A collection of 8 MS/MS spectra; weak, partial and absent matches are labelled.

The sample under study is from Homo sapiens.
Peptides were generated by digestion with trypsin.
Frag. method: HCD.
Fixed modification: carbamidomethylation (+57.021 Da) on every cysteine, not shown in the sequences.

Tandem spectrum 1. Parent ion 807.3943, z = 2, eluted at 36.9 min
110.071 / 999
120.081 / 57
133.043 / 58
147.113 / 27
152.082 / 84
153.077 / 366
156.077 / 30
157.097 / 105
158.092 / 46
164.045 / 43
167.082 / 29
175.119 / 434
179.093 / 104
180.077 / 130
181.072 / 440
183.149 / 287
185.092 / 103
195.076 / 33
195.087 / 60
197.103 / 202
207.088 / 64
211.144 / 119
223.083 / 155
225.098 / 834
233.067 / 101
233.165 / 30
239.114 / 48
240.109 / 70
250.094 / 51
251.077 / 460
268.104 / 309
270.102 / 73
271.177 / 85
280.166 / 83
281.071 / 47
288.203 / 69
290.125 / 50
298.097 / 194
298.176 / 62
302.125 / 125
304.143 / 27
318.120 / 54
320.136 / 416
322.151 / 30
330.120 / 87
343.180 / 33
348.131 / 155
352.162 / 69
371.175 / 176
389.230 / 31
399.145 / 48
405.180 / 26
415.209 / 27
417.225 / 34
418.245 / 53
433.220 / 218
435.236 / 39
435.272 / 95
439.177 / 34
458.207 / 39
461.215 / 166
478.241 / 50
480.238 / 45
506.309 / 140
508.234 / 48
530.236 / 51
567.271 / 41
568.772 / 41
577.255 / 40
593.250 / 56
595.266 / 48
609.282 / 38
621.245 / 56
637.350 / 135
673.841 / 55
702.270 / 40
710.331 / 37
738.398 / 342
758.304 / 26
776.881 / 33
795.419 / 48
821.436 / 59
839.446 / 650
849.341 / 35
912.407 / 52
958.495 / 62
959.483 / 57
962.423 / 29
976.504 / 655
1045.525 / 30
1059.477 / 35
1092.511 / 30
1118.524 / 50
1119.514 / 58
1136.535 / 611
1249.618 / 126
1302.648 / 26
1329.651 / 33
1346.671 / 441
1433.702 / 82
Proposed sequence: (+43.01)-HSPICHTTMAFLR
Confidence: very high
Next best: n/a
From protein: Integrin alpha-IIb (ITGA2B, P08514)
Peak identities: {"y1": 175.119, "y2": 288.203, "y3": 435.272, "y4": 506.309, "y5": 637.350, "y6": 738.398, "y7": 839.446, "y8": 976.504, "y9": 1136.535, "y9 2+": 568.772, "y10": 1249.618, "y11": 1346.671, "y11 2+": 673.841, "y12": 1433.702, "b1": 181.072, "b2": 268.104, "b4": 478.241, "y1-NH3": 158.092, "y2-NH3": 271.177, "y3-NH3": 418.245, "y7-H2O": 821.436, "y8-H2O": 958.495, "y8-NH3": 959.483, "y8-NH3 2+": 480.238, "y9-H2O": 1118.524, "y9-NH3": 1119.514, "y11-NH3": 1329.651, "b2-H2O": 250.094, "a1": 153.077, "a2": 240.109, "SP-CO internal": 157.097, "SP-H2O internal": 167.082, "PI-CO internal": 183.149, "SP internal": 185.092, "PI internal": 211.144, "HT internal": 239.114, "CH-CO internal": 270.102, "SPI-H2O internal": 280.166, "CH internal": 298.097, "SPI internal": 298.176, "PIC internal": 371.175, "CHT internal": 399.145, "TTMA internal": 405.180, "SPIC internal": 458.207, "PICH internal": 508.234, "PICHT internal": 609.282, "PICHTT internal": 710.331, "imm H": 110.071, "imm F": 120.081, "imm C(cam)": 133.043}

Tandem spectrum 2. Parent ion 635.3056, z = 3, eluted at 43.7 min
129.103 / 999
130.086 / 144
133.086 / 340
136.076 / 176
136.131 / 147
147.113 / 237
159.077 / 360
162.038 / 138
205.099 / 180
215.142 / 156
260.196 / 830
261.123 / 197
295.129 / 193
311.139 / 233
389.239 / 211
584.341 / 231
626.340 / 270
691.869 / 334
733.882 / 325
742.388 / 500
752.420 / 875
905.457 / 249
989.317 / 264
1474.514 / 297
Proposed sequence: ESGM(+15.99)TMEELKYSLELK
Confidence: high
Next best: n/a
From protein: C4b-binding protein beta chain (C4BPB, P20851)
Peak identities: {"y1": 147.113, "y2": 260.196, "y3": 389.239, "y6": 752.420, "y10 2+": 626.340, "y11 2+": 691.869, "y12 2+": 742.388, "y1-H2O": 129.103, "y1-NH3": 130.086, "y12-NH3 2+": 733.882, "imm Y": 136.076}

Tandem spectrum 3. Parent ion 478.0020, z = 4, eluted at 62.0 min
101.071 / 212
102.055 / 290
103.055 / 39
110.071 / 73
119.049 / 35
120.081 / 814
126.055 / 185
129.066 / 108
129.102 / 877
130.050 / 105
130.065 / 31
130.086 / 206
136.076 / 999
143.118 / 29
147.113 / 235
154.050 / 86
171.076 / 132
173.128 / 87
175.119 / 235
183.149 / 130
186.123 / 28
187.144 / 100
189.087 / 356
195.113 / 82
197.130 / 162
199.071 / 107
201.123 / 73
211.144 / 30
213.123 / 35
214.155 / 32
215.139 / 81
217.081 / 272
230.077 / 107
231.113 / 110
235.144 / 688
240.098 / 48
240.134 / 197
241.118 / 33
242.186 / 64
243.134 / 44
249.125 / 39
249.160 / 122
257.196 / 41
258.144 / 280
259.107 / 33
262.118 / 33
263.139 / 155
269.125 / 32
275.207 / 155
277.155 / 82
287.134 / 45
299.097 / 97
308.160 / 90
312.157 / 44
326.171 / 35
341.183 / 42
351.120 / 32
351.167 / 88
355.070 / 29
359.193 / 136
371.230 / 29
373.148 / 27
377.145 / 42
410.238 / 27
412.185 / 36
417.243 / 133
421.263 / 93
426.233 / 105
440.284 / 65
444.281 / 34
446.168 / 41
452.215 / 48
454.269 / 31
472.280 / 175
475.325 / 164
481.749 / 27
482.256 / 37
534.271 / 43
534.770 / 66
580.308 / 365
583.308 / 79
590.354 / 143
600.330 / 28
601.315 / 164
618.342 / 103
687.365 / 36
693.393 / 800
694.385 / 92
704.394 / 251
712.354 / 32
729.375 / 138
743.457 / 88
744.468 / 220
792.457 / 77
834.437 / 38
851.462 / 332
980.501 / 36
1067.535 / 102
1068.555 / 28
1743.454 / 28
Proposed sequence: KETLEQLSEFNDSLKK
Confidence: very high
Next best: n/a
From protein: Protein LZIC (LZIC, Q8WZA0)
Peak identities: {"y1": 147.113, "y2": 275.207, "y4": 475.325, "y5": 590.354, "y6": 704.394, "y7": 851.462, "y7 2+": 426.233, "y8": 980.501, "y9": 1067.535, "y9 2+": 534.271, "b2": 258.144, "b3": 359.193, "b4": 472.280, "b5": 601.315, "b6": 729.375, "y1-H2O": 129.102, "y1-NH3": 130.086, "y2-H2O": 257.196, "y6-NH3": 687.365, "y7-NH3": 834.437, "y8-H2O 2+": 481.749, "b2-H2O": 240.134, "b2-NH3": 241.118, "b3-H2O": 341.183, "b4-H2O": 454.269, "b5-H2O": 583.308, "b6-NH3": 712.354, "a4": 444.281, "FND internal": 377.145, "imm Q": 101.071, "imm E": 102.055, "imm F": 120.081}

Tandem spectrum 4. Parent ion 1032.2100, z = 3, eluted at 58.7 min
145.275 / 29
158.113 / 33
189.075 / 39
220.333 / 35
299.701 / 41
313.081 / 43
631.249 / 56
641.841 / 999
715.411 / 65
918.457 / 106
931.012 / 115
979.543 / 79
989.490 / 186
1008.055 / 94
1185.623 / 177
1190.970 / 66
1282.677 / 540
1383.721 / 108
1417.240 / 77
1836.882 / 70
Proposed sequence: NFSGTASTSLLGPPPGLLTPPVATELSQNAR as its M+1 isotope
Confidence: moderate
Next best: N(+0.98)FSGTASTSLLGPPPGLLTPPVATELSQNAR - very low
From protein: Cell cycle and apoptosis regulator protein 2 (CCAR2, Q8N163)
Peak identities under the best match: {"y8": 918.457, "y9": 989.490, "y11": 1185.623, "y12": 1282.677, "y12 2+": 641.841, "y13": 1383.721, "y18 2+": 931.012, "y19 2+": 979.543, "y20 2+": 1008.055}

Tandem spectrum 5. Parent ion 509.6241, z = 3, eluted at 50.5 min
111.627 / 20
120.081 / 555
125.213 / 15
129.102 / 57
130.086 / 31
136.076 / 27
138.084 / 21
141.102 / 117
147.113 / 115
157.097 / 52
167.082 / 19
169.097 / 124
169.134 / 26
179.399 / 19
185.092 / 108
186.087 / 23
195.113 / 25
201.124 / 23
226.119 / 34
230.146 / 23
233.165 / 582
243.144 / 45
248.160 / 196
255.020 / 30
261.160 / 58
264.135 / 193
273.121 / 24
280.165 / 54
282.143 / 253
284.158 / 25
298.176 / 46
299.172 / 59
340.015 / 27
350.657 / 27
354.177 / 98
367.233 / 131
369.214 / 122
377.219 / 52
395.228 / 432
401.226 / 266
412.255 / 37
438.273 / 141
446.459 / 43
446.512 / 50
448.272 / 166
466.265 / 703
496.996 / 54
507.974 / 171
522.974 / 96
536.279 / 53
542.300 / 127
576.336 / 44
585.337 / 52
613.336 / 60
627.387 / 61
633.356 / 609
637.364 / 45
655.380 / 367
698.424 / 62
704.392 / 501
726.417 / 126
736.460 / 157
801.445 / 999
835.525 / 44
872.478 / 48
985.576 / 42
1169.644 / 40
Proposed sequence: FLPPSLAPAGQSLTK
Confidence: very high
Next best: n/a
From protein: Mesoderm posterior protein 2 (MESP2, Q0VG99)
Peak identities: {"y1": 147.113, "y2": 248.160, "y4": 448.272, "y5": 576.336, "y6": 633.356, "y7": 704.392, "y8": 801.445, "y8 2+": 401.226, "y9": 872.478, "y10": 985.576, "y12": 1169.644, "y12 2+": 585.337, "b2": 261.160, "b5": 542.300, "b6": 655.380, "b7": 726.417, "y1-H2O": 129.102, "y1-NH3": 130.086, "y2-H2O": 230.146, "b2-H2O": 243.144, "b6-H2O": 637.364, "a2": 233.165, "a6": 627.387, "a7": 698.424, "AP-CO internal": 141.102, "PS-CO internal": 157.097, "PS-H2O internal": 167.082, "AP internal": 169.097, "PS internal": 185.092, "GQ internal": 186.087, "PP internal": 195.113, "SL internal": 201.124, "PAG internal": 226.119, "PPS-H2O internal": 264.135, "GQS internal": 273.121, "PSL-H2O internal": 280.165, "PPS internal": 282.143, "PSL internal": 298.176, "PAGQ internal": 354.177, "PSLA internal": 369.214, "LPPS internal": 395.228, "PPSLA internal": 466.265, "imm F": 120.081}

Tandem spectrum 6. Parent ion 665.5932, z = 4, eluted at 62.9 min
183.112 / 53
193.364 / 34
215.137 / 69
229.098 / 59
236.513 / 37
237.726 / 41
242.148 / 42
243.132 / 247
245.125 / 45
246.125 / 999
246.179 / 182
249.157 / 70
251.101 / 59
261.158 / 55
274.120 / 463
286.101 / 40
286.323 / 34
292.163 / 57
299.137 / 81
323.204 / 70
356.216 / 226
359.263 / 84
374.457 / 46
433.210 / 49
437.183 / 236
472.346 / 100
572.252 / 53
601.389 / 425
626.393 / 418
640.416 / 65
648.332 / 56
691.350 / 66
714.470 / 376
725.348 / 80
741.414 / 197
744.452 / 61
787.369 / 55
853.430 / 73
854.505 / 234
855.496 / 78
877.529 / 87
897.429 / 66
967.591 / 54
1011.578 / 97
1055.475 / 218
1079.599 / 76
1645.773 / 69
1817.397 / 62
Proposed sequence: CIYYKPPKWSEQSDYLELLVK
Confidence: high
Next best: n/a
From protein: Leukocyte-associated immunoglobulin-like receptor 1 (LAIR1, Q6GTX8)
Peak identities: {"y2": 246.179, "y3": 359.263, "y4": 472.346, "y5": 601.389, "y6": 714.470, "y7": 877.529, "y9": 1079.599, "b2": 274.120, "b3": 437.183, "a2": 246.125, "LE-CO internal": 215.137, "LE internal": 243.132, "YK internal": 292.163, "KPP internal": 323.204, "LEL internal": 356.216}

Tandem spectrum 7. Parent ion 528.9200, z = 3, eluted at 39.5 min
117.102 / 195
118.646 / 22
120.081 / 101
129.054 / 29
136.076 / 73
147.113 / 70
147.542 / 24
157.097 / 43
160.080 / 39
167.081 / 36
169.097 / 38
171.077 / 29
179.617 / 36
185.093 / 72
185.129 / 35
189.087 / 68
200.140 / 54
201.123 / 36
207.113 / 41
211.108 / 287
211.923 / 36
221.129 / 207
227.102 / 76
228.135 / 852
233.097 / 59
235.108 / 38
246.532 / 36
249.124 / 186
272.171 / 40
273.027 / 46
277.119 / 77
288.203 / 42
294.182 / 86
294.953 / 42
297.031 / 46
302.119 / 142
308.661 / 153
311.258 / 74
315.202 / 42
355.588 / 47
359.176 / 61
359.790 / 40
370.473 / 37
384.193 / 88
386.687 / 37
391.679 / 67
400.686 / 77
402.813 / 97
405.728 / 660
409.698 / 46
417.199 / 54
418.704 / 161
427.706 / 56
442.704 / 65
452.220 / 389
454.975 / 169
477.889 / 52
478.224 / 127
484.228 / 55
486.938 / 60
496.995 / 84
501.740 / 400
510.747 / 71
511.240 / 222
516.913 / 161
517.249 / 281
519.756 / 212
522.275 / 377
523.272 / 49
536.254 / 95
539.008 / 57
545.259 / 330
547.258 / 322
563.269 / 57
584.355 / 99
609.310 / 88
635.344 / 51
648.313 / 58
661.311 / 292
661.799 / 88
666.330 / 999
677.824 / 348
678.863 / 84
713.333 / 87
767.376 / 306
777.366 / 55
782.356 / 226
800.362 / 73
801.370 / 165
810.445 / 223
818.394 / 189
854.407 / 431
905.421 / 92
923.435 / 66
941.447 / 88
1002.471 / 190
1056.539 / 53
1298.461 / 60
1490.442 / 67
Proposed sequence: VQMTSPSSTGSPMFK
Confidence: very high
Next best: n/a
From protein: Nuclear pore complex protein Nup153 (NUP153, P49790)
Peak identities: {"y1": 147.113, "y2": 294.182, "y4": 522.275, "y5": 609.310, "y6": 666.330, "y7": 767.376, "y7 2+": 384.193, "y8": 854.407, "y8 2+": 427.706, "y9": 941.447, "y10 2+": 519.756, "y11 2+": 563.269, "b2": 228.135, "b3": 359.176, "b5": 547.258, "y6-H2O": 648.313, "y8-H2O 2+": 418.704, "y9-H2O": 923.435, "y10-H2O 2+": 510.747, "y10-NH3 2+": 511.240, "b2-NH3": 211.108, "b7-H2O": 713.333, "b8-H2O": 800.362, "a2": 200.140, "imm F": 120.081}

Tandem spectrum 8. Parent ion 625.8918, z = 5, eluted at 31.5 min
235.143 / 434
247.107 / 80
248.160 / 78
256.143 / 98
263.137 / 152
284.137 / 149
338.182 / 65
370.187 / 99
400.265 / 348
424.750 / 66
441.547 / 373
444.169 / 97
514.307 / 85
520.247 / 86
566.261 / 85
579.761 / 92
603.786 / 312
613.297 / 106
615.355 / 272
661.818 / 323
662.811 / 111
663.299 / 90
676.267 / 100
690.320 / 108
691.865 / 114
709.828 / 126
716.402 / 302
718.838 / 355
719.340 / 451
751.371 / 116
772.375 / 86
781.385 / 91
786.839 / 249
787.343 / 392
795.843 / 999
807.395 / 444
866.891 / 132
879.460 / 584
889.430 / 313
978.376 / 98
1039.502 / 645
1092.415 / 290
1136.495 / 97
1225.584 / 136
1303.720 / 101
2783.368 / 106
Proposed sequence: AGLEKNYCRNPDGDVGGPWCYTTNPRK
Confidence: very high
Next best: n/a
From protein: Plasminogen (PLG, P00747)
Peak identities: {"y3": 400.265, "y4": 514.307, "y5": 615.355, "y6": 716.402, "y7": 879.460, "y8": 1039.502, "y8 2+": 520.247, "y9": 1225.584, "y9 2+": 613.297, "y10 2+": 661.818, "y10 3+": 441.547, "y11 2+": 690.320, "y12 2+": 718.838, "b10 2+": 603.786, "b12 2+": 709.828, "b14 2+": 795.843, "b14-H2O 2+": 786.839, "b14-NH3 2+": 787.343, "PW-CO internal": 256.143, "PW internal": 284.137, "PWC internal": 444.169, "y12 2+ 13C": 719.340}